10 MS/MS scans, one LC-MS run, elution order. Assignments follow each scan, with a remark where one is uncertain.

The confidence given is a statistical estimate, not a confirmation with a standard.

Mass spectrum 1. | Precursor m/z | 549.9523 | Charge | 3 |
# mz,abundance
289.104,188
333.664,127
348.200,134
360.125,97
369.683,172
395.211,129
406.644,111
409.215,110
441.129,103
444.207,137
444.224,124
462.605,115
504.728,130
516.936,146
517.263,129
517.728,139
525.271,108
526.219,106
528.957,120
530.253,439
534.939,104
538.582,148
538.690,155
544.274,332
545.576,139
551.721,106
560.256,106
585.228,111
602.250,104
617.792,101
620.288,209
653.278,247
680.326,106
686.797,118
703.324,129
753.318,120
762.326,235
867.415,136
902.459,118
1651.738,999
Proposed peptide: KM(+15.99)KDLNANDLEAAAK - long shot; or KM(+15.99)KDLNANDIEAAAK - long shot
These differ only by I and L, which have the same mass.
Assignments (first sequence): 902.459 [y9] | 409.215 [b7^2+] | 680.326 [b12^2+] | 544.274 [prec-NH3^3+]

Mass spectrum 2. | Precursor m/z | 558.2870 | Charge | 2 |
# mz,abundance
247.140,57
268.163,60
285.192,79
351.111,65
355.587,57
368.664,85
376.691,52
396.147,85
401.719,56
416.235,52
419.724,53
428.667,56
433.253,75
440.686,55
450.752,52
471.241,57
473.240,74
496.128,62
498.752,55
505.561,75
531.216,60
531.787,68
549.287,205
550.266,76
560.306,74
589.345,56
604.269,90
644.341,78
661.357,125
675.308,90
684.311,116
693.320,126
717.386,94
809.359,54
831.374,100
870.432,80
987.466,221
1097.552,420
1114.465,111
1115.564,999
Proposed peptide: KGVFPDMGHK - very likely
Calculated mass: 1114.5593 Da; Mass error: +0.1 ppm; Cleavages seen: 4 of 9; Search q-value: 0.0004
Assignments: 684.311 [y6] | 831.374 [y7] | 987.466 [y9] | 285.192 [b3] | 644.341 [b6] | 268.163 [b3-NH3] | 549.287 [prec-H2O^2+] | 1115.564 [prec]

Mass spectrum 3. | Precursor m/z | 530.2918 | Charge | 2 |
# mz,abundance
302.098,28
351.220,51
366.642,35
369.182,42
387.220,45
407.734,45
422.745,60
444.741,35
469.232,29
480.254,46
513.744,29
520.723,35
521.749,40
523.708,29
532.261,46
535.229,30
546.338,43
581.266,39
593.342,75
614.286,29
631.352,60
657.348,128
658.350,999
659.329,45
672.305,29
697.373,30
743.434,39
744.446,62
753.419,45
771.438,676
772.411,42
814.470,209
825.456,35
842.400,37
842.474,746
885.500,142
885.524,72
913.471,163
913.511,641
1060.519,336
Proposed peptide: RATTVELAAQ - very likely
Calculated mass: 1058.5720 Da; Mass error: -2.8 ppm; Cleavages seen: 4 of 9; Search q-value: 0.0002
Assignments: 658.350 [b6] | 771.438 [b7] | 842.474 [b8] | 913.511 [b9] | 753.419 [b7-H2O] | 825.456 [b8-NH3]

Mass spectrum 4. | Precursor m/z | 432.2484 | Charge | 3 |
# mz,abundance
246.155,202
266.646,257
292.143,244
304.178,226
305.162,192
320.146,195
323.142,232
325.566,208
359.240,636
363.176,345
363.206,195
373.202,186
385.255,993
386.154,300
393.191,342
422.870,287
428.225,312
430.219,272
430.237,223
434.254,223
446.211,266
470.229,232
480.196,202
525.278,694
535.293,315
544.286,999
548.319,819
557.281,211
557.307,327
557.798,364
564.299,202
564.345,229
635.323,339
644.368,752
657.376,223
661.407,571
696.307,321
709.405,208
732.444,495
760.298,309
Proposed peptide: TPGHAVAIYPIR - very likely
Calculated mass: 1293.7194 Da; Mass error: +3.1 ppm; Cleavages seen: 5 of 11; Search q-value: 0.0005
Assignments: 385.255 [y3] | 548.319 [y4] | 661.407 [y5] | 732.444 [y6] | 393.191 [b4] | 644.368 [y5-NH3] | 446.211 [b5-H2O] | 292.143 [internal PGH] | 363.176 [internal PGHA]

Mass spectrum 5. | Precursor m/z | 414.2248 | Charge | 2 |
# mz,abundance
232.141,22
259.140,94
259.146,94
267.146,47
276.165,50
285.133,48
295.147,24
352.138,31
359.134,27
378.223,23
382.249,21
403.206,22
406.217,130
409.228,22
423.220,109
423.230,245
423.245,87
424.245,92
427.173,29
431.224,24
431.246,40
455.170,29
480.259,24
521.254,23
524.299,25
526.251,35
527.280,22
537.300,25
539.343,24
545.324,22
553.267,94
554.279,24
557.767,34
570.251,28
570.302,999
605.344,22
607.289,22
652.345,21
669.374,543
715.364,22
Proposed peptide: SAVFFTR - near certain
Calculated mass: 826.4337 Da; Mass error: +1.6 ppm; Cleavages seen: 4 of 6; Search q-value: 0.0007
Assignments: 276.165 [y2] | 423.230 [y3] | 570.302 [y4] | 669.374 [y5] | 259.140 [y2-NH3] | 406.217 [y3-NH3] | 553.267 [y4-NH3] | 652.345 [y5-NH3] | 295.147 [internal FF]

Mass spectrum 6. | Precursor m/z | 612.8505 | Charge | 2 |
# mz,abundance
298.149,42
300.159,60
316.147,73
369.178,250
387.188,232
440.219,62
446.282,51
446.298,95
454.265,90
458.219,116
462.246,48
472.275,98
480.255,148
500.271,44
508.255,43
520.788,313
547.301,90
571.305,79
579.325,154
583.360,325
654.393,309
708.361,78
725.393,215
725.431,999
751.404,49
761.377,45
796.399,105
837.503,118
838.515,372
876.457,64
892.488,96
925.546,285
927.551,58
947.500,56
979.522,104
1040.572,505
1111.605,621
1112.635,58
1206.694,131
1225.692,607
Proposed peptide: LADSIAAHLSVK - near certain
Calculated mass: 1223.6874 Da; Mass error: -0.8 ppm; Cleavages seen: 10 of 11; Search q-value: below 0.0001
Assignments: 446.298 [y4] | 583.360 [y5] | 654.393 [y6] | 725.431 [y7] | 838.515 [y8] | 925.546 [y9] | 1040.572 [y10] | 520.788 [y10^2+] | 1111.605 [y11] | 300.159 [b3] | 387.188 [b4] | 500.271 [b5] | 571.305 [b6] | 892.488 [b9] | 979.522 [b10] | 547.301 [y11-H2O^2+] | 369.178 [b4-H2O] | 472.275 [a5]

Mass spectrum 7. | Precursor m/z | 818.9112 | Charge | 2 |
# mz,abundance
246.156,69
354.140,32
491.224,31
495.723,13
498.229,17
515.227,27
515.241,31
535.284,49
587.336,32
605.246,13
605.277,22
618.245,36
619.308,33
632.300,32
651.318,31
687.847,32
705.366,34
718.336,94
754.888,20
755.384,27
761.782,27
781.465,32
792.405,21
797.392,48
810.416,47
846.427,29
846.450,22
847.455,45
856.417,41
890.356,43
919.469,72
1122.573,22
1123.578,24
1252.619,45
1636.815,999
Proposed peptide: AGTGVEYLKLDEDAR - very likely
Calculated mass: 1635.8104 Da; Mass error: -1.6 ppm; Cleavages seen: 6 of 14; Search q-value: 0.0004
Assignments: 246.156 [y2] | 605.246 [y5] | 718.336 [y6] | 846.427 [y7] | 1122.573 [y9] | 754.888 [y13^2+] | 515.241 [b6] | 1636.815 [prec] | 755.384 [y13^2+ M+1] | 1123.578 [y9 M+1]

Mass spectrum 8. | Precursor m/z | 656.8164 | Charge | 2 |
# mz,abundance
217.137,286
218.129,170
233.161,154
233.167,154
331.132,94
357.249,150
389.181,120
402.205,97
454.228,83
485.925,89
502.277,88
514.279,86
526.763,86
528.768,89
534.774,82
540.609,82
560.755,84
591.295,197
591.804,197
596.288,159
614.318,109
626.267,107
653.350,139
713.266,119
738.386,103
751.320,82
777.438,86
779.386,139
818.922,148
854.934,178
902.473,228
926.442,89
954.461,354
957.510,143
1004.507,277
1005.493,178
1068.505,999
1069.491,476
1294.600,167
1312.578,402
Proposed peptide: MIGGESSFM(+15.99)PLK - very likely
Calculated mass: 1311.6203 Da; Mass error: -1.6 ppm; Cleavages seen: 5 of 11; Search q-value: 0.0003
Assignments: 357.249 [y3] | 738.386 [y6] | 954.461 [y8] | 1068.505 [y10] | 591.295 [y11^2+] | 1004.507 [y10-CH4SO] | 217.137 [a2]

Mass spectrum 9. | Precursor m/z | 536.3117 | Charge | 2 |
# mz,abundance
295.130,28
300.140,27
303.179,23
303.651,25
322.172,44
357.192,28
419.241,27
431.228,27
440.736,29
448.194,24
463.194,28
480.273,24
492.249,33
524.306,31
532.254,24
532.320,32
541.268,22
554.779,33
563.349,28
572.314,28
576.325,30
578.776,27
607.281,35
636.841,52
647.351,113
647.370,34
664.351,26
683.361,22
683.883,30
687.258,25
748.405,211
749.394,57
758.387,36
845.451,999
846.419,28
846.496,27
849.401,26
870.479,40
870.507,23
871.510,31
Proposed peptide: IIPTDLFPR - near certain
Calculated mass: 1070.6124 Da; Mass error: -3.3 ppm; Cleavages seen: 5 of 8; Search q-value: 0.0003
Assignments: 419.241 [y3] | 532.320 [y4] | 647.351 [y5] | 748.405 [y6] | 845.451 [y7]

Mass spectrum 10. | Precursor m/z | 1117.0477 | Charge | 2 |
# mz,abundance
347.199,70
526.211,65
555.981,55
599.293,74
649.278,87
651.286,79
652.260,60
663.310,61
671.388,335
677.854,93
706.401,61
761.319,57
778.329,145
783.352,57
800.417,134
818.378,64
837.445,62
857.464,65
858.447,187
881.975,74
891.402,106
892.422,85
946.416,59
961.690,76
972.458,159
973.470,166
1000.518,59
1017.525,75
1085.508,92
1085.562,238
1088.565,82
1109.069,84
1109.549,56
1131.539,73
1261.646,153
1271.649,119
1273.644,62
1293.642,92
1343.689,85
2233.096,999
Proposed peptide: YAEVADEIASVLDGEPNLTAR - near certain
Calculated mass: 2232.0910 Da; Mass error: -4.5 ppm; Cleavages seen: 10 of 20; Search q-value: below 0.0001
Assignments: 347.199 [y3] | 671.388 [y6] | 800.417 [y7] | 857.464 [y8] | 972.458 [y9] | 1085.562 [y10] | 1271.649 [y12] | 649.278 [b6] | 778.329 [b7] | 891.402 [b8] | 1261.646 [b12] | 973.470 [y9 M+1]

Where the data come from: Sampled organism(s): Caulobacter vibrioides NA1000. Conditions of this sample: strain: NA1000; medium: PYE. Proteins were proteolysed with trypsin. Mass spectrometer: timsTOF Pro.